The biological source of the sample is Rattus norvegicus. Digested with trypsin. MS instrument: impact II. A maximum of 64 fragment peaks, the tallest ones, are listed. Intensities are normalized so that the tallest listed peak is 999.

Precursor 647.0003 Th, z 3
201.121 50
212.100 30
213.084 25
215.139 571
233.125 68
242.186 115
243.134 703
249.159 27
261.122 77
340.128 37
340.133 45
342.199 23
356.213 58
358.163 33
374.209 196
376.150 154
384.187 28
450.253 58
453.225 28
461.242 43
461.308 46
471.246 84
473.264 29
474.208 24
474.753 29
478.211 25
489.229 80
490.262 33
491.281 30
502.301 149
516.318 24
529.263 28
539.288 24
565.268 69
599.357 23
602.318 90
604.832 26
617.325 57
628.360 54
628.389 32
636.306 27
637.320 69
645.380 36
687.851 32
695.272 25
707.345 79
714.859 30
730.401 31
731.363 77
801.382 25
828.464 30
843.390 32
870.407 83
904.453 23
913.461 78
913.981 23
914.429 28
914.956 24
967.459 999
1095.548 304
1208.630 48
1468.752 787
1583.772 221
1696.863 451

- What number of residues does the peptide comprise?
  Peptide length = 16 residues.

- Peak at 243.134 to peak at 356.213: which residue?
  The residue matching the gap of 113.079 is leucine or isoleucine (L/I), residue mass 113.084.

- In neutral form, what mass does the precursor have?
  Applying (m/z − 1.00728) × 3 yields 1937.979 Da.

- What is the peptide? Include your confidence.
  LEIDPYLKPYAADFQR (almost certain, 99%)

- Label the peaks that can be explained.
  {"450.253": "y3", "565.268": "y4", "636.306": "y5", "707.345": "y6", "870.407": "y7", "967.459": "y8", "1095.548": "y9", "1208.630": "y10", "604.832": "y10++", "1468.752": "y12", "1583.772": "y13", "1696.863": "y14", "913.461": "y15++", "243.134": "b2", "356.213": "b3", "471.246": "b4", "731.363": "b6", "539.288": "y9-H2O++", "904.453": "y15-H2O++", "215.139": "a2", "242.186": "internal-LK", "261.122": "internal-PY", "376.150": "internal-DPY", "489.229": "internal-IDPY", "502.301": "internal-PYLK", "599.357": "internal-PYLKP"}

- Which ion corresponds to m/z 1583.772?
  That peak, m/z 1583.772, is y13: the last 13 residues (DPYLKPYAADFQR), charge 1+.